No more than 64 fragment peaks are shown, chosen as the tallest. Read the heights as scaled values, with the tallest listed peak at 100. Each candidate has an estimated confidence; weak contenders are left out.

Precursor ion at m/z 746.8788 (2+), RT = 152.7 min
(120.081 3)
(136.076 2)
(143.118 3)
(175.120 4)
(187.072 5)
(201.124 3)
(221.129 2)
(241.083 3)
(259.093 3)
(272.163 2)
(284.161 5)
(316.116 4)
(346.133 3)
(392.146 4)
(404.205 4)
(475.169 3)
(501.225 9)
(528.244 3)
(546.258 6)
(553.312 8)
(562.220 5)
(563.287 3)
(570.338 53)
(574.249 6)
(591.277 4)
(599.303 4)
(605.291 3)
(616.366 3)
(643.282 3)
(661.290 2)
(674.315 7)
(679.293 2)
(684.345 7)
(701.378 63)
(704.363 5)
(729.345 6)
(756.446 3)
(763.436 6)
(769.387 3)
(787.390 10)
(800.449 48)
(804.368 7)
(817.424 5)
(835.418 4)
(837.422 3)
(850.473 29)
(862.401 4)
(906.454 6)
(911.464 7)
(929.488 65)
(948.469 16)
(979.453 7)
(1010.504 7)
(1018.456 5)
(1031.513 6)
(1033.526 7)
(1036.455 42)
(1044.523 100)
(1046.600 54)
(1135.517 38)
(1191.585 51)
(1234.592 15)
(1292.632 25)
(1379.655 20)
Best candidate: ISTFDEVMPALNR
Assignment confidence: 99%
Modified residues: none
Molecular formula: C65H105N17O21S
Bonds covered: 9 of 12
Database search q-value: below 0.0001
Precursor neutral mass: 1491.743 Da
Residues the ladder does not order: P9-N12
Identified fragments: {"F immonium": 120.081, "y1": 175.120, "b2": 201.124, "b3-H2O": 284.161, "internal FDE": 392.146, "b5-H2O": 546.258, "y5-NH3": 553.312, "y5": 570.338, "y6-NH3": 684.345, "y6": 701.378, "y7": 800.449, "y8": 929.488, "y9": 1044.523, "y10": 1191.585, "y11": 1292.632, "y12": 1379.655}

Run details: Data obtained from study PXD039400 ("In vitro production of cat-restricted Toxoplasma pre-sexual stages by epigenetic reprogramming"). The study's record names Homo sapiens and Toxoplasma gondii RH. Conditions of this sample: strain: RH AP2XII-1 mAID / AP2XI-2 mAID; material: infected human foreskin fibroblast cells; genotype: AP2XII-1 and AP2XI-2 conditional double knockdown (auxin-inducible degron); treatment: indole-3-acetic acid (AP2 depletion); time: 48 h; medium: DMEM with 10% fetal bovine serum. Proteins were subjected to digestion with trypsin. The spectra were recorded on Q Exactive HF.